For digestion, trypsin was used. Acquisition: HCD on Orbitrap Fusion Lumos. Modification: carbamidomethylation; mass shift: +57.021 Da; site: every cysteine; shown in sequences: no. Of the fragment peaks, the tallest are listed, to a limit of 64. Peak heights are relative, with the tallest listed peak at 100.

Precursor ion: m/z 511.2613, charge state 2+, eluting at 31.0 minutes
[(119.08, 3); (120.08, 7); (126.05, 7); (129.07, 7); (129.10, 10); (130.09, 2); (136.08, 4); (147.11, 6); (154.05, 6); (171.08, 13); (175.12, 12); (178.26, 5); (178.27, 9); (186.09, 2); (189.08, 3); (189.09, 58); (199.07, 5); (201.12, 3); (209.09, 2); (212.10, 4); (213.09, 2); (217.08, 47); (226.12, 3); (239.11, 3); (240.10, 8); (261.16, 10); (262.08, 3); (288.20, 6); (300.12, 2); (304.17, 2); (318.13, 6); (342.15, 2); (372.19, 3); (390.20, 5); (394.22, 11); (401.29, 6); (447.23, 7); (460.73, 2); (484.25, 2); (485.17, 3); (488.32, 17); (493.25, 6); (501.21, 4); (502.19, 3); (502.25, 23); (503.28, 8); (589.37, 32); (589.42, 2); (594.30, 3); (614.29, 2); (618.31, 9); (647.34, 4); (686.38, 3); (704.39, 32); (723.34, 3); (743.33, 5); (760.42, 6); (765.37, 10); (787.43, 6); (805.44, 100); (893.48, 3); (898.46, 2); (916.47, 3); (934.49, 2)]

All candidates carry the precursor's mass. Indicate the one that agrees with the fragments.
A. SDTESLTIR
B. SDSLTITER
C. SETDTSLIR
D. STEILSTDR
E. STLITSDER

Option: C; peptide: SETDTSLIR.

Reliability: 0.99
Peak labels: y7 = 805.44, a2 = 189.09, b2 = 217.08, y5 = 589.37, y6 = 704.39, y4 = 488.32, y1 = 175.12, y7-18^2 = 394.22, y7-18 = 787.43, y3 = 401.29, y2 = 288.20, b3 = 318.13, b2-18 = 199.07, y6-18 = 686.38, y8-18 = 916.47, SL internal = 201.12, y8 = 934.49, b3-18 = 300.12